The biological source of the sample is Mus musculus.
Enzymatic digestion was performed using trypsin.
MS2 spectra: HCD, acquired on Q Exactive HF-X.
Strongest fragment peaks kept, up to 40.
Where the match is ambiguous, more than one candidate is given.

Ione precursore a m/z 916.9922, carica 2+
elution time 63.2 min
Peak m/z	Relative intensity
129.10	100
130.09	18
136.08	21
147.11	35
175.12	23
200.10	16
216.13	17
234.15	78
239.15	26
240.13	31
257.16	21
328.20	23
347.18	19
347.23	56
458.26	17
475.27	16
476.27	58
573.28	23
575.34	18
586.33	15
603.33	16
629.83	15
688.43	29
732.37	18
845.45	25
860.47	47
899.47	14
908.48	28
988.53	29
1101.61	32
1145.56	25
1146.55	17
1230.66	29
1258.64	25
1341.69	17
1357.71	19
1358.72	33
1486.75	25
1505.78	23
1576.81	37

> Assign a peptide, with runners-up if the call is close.
- KQAFQELQGDLVELSK: 0.99

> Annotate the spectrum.
129.10 = y1-H2O; 130.09 = y1-NH3; 147.11 = y1; 200.10 = int. QA; 216.13 = y2-H2O; 234.15 = y2; 239.15 = b2-H2O; 240.13 = b2-NH3; 257.16 = b2; 328.20 = b3; 347.23 = y3; 458.26 = y4-H2O; 475.27 = b4; 476.27 = y4; 573.28 = b10 2+; 575.34 = y5; 603.33 = b5; 629.83 = b11 2+; 688.43 = y6; 732.37 = b6; 845.45 = b7; 860.47 = y8; 908.48 = precursor-NH3 2+; 988.53 = y9; 1101.61 = y10; 1145.56 = b10; 1230.66 = y11; 1258.64 = b11; 1341.69 = y12-NH3; 1357.71 = b12; 1358.72 = y12; 1486.75 = b13; 1505.78 = y13; 1576.81 = y14

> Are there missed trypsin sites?
Number missed: 1, directly after K1.

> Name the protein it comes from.
Pumilio homolog 3 (Pum3, Q8BKS9), residues 195 to 210.

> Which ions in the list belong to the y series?
y1, y2, y3, y4, y5, y6, y8, y9, y10, y11, y12, y13 and y14.

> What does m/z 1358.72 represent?
The ion observed at m/z 1358.72 is y12. It represents the last 12 residues (QELQGDLVELSK), charge 1+.